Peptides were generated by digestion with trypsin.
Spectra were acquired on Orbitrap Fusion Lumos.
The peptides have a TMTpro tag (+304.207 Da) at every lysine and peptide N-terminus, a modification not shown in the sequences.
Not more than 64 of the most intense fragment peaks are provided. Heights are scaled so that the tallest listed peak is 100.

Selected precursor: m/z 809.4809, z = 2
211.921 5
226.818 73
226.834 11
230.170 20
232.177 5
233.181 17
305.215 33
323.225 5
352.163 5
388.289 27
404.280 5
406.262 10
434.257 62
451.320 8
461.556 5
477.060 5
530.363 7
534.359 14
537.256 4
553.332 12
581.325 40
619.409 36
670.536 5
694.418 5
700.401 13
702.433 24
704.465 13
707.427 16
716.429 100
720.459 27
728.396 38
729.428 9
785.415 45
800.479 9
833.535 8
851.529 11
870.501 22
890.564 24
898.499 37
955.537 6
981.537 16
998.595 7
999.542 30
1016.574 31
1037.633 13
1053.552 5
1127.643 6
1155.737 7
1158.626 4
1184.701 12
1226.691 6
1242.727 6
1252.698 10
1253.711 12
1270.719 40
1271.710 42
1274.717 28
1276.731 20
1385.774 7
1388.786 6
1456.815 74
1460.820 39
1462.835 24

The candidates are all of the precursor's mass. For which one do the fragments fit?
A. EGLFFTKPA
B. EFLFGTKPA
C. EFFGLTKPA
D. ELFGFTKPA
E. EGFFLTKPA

C - EFFGLTKPA. b and y ions matched in the spectrum: 7 for A, 10 for B, 13 for C, 8 for D and 9 for E.

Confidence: 0.99
Identified fragments: 305.22 [tag ion]; 352.16 [internal FFG]; 406.26 [a1]; 434.26 [b1]; 530.36 [internal KP]; 534.36 [internal TK]; 553.33 [a2]; 581.33 [b2]; 619.41 [y3]; 700.40 [a3]; 704.47 [internal GLTK]; 707.43 [b7-H2O 2+]; 716.43 [b7 2+]; 720.46 [y4]; 728.40 [b3]; 785.42 [b4]; 800.48 [precursor-H2O 2+]; 833.54 [y5]; 870.50 [a5]; 890.56 [y6]; 898.50 [b5]; 981.54 [b6-H2O]; 999.54 [b6]; 1037.63 [y7]; 1184.70 [y8]